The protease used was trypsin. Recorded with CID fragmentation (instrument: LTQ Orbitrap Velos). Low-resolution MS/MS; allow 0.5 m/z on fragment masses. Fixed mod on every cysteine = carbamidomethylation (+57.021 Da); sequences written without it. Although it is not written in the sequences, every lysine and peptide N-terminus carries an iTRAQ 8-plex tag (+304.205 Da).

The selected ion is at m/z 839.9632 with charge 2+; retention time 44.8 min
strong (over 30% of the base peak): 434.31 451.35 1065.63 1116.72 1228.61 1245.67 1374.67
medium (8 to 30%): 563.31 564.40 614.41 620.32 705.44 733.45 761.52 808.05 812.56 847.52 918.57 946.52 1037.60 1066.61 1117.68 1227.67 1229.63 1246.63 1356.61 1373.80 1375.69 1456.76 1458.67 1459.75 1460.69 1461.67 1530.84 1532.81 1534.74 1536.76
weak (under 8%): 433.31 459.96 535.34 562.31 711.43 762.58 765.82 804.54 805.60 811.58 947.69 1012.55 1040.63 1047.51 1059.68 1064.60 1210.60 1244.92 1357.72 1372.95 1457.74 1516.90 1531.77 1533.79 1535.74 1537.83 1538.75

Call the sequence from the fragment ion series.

With a charge of 2+, the precursor at m/z 839.9632 amounts to 1677.912 Da as a neutral molecule.

y series read C-terminus first; origin at water plus a proton (19.018):
y1 451.35: +432.33 = K(+304.21)
y2 614.41: +163.06 = Y
y3 761.52: +147.11 = F
y5 946.52: +185.00 = maybe A + N, or G + Q; order not shown
y6 1059.68: +113.16 = L/I
y7 1116.72: +57.04 = G
y8 1245.67: +128.95 = E
Last y ion to whole peptide (MH+): 433.25 = E with the terminal +304.21

Start at 1.007 (a proton) and follow the b series from the N-terminus:
b1 434.31: +433.30 = E with the terminal +304.21
b2 563.31: +129.00 = E
b3 620.32: +57.01 = G
b4 733.45: +113.13 = L/I
b5 847.52: +114.07 = N
b6 918.57: +71.05 = A
b7 1065.63: +147.06 = F
b8 1228.61: +162.98 = Y
Last b ion to whole peptide (MH+, less water): 432.30 = K(+304.21)

The peptide in the match is EEGLNAFYK, at 1677.919 Da by calculation. The masses do not tell L from I, so that choice is not read from the ladders.

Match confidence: near certain
Identified fragments:
mz,ion
1065.63,b7
434.31,b1
451.35,y1
1245.67,y8
1116.72,y7
1228.61,b8
918.57,b6
761.52,y3
946.52,y5
563.31,b2
614.41,y2
847.52,b5
1246.63,y8 isotope
733.45,b4
620.32,b3
705.44,a4
1117.68,y7 isotope
1037.60,a7
1229.63,b8 isotope
1066.61,b7 isotope
1227.67,y8-H2O
564.40,b2 isotope
535.34,a2
1059.68,y6
1210.60,b8-H2O
1047.51,b7-H2O
947.69,y5 isotope
762.58,y3 isotope
433.31,y1-H2O